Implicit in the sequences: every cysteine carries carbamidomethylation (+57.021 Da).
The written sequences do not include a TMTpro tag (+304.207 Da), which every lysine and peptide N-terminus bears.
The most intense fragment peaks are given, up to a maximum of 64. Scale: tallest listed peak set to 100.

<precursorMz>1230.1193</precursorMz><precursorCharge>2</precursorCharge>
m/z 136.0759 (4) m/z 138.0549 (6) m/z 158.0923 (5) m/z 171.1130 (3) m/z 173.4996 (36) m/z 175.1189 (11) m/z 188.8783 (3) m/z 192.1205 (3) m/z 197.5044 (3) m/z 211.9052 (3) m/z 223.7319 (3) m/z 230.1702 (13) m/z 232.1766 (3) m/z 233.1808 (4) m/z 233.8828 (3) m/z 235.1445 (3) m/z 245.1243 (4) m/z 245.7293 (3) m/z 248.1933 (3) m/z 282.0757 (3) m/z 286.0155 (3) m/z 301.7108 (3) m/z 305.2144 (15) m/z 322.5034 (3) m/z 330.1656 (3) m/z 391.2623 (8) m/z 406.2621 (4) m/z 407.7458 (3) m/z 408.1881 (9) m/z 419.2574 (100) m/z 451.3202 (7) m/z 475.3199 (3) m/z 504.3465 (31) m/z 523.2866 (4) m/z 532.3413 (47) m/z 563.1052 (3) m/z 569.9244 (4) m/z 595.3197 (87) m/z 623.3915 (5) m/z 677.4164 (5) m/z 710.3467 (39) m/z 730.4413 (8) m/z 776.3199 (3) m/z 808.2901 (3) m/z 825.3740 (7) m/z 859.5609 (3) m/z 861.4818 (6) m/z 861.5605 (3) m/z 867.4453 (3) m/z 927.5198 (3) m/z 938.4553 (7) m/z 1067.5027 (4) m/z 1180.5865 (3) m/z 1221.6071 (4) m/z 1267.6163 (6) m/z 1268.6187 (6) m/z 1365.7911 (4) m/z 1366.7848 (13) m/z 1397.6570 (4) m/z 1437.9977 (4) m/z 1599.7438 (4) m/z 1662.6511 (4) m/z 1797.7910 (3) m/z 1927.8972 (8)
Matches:
  NLPTMTTESLEIDDGLYSR (0.99)
Molecular formula: C99[13C]7H172N24[15N]2O38S
Mass error: +0.7 ppm
Explained intensity: 69%
Cleavages seen: 12 of 18
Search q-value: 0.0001
From protein: Ubiquitin-like modifier activating enzyme 6 (Uba6, A0ABK0LTY5)
Residues: 292-310
Organism: Rattus norvegicus
Stretches of unproven order: P3-T4, T6-E8, G15-S18
Fragment assignments: 419.2574 is b1, 595.3197 is y5, 532.3413 is b2, 710.3467 is y6, 504.3465 is a2, 305.2144 is whole tag, 175.1189 is y1, 408.1881 is y3-NH3, 730.4413 is b4, 391.2623 is a1, 1927.8972 is y17, 825.3740 is y7, 938.4553 is y8, 1268.6187 is y11 isotope, 861.4818 is b5, 1267.6163 is y11, 158.0923 is y1-NH3, 1067.5027 is y9, 245.1243 is y2-NH3, 1221.6071 is precursor-NH3++, 136.0759 is imm. Y, 330.1656 is int ESL, 1180.5865 is y10, 171.1130 is int GL

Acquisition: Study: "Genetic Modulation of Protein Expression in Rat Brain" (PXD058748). The sample derives from Rattus norvegicus. Experimental condition: material: whole brain. For digestion, trypsin was used. These are HCD spectra acquired on Orbitrap Fusion.